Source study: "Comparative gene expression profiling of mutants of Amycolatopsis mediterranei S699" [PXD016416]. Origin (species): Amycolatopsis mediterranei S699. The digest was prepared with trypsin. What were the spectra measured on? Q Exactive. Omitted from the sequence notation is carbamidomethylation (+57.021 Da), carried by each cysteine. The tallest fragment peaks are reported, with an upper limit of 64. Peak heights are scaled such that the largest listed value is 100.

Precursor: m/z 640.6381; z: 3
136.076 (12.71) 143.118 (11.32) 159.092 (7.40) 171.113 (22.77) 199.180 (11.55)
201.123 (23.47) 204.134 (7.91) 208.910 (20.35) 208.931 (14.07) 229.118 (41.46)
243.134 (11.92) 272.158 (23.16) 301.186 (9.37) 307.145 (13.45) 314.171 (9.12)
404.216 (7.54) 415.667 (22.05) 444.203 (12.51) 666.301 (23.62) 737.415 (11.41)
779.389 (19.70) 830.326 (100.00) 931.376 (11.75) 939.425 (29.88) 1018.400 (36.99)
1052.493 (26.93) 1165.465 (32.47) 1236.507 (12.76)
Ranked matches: {"IGTGLLEAFSTPCEHCK": "99%"}
Modifications: only the fixed ones
Precursor error: +0.4 ppm
Explained intensity: 56%
Cleavages seen: 9 of 16
From protein: Ribonuclease E (RAM_34405, A0A9R0UBS5)
Residues: 747-763
Organism: Amycolatopsis mediterranei
Precursor neutral mass: 1918.892 Da
Order not shown by the fragments: I1-G2, G4-E7, P12-E14, C16-K17
Peak annotations:
y2+: 307.15
y3+: 444.20
y6+: 830.33
y6++: 415.67
y7+: 931.38
y8+: 1018.40
y9+: 1165.47
y10+: 1236.51
b2+: 171.11
b3+: 272.16
b8-H2O+: 737.42
a2+: 143.12
int LE: 243.13
int LEA: 314.17